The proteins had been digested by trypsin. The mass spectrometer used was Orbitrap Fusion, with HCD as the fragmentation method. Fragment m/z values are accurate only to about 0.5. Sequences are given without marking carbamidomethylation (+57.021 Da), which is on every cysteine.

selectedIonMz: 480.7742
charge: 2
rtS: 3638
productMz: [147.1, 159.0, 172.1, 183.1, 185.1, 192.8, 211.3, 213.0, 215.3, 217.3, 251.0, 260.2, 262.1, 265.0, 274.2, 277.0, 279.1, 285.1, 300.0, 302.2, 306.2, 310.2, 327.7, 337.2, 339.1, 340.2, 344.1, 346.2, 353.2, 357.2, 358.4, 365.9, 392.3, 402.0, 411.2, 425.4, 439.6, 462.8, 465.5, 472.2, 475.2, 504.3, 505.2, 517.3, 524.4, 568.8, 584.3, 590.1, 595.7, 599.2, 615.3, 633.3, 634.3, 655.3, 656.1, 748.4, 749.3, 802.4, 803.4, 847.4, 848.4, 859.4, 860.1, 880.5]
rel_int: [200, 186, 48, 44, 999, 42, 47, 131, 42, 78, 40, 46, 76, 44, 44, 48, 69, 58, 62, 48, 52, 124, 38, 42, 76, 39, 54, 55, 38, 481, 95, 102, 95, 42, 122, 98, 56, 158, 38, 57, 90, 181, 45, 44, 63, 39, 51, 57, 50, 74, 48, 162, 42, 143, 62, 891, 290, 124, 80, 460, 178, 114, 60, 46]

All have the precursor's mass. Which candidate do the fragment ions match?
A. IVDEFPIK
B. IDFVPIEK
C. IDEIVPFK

A
b and y ions matched in the spectrum: 9 for A, 3 for B and 4 for C.

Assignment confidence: 99%
Fragment matches: 147.1 is y1 | 185.1 is a2 | 213.0 is b2 | 260.2 is y2 | 310.2 is b3-H2O | 357.2 is y3 | 504.3 is y4 | 505.2 is y4 iso1 | 615.3 is y5-H2O | 633.3 is y5 | 634.3 is y5 iso1 | 748.4 is y6 | 749.3 is y6 iso1 | 847.4 is y7 | 848.4 is y7 iso1